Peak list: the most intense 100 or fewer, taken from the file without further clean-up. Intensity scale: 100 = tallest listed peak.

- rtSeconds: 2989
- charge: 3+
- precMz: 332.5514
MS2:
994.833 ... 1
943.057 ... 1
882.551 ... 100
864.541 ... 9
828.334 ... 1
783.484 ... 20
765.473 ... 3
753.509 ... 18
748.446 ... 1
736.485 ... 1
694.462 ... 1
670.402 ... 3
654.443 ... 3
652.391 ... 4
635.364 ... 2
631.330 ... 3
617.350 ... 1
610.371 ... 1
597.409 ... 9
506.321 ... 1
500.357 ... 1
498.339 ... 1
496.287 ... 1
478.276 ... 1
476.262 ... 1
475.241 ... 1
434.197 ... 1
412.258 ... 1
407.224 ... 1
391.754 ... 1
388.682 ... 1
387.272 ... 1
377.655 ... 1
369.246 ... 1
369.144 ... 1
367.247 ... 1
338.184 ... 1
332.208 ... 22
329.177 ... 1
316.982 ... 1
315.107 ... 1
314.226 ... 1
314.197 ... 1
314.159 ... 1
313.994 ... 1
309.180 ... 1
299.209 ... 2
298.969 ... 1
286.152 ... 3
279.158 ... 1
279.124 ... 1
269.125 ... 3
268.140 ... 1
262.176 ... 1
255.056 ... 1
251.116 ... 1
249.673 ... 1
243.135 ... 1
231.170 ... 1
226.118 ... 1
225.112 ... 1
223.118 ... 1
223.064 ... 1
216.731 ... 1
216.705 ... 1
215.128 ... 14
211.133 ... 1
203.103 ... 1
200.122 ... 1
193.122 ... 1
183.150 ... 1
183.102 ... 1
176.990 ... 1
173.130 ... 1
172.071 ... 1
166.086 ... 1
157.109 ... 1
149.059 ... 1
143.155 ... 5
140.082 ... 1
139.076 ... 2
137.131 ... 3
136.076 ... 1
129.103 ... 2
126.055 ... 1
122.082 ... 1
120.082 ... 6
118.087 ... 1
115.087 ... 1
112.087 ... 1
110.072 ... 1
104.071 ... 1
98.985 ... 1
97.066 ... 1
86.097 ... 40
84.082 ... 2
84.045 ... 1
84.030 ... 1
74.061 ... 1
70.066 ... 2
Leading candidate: IERPIRIV (firm)
Mods: none | Theoretical neutral mass: 994.6287 Da | Cleavages seen: 7 of 7 | Protein's organism: Homo sapiens | Observed mass: 994.632 Da
Peaks accounted for: y1 at 118.087; y2 at 231.170; y3 at 387.272; y4 at 500.357; y5 at 597.409; y5++ at 299.209; y6 at 753.509; y7 at 882.551; b2 at 243.135; b3++ at 200.122; b4 at 496.287; b6 at 765.473; y6-NH3 at 736.485; y7-H2O at 864.541; b4-H2O at 478.276; b6-NH3 at 748.446; internal ER-H2O at 268.140; internal ER at 286.152; internal RPI at 367.247; imm. P at 70.066; imm. E-H2O at 84.045; imm. L/I at 86.097; imm. R-NH3 at 112.087

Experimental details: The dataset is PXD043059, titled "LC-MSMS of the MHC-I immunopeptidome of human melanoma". Species sampled: Homo sapiens. Recorded for this sample: extract: MHC class I immunoprecipitated peptides. Protease digestion: not performed. The peptides were measured on orbitrap.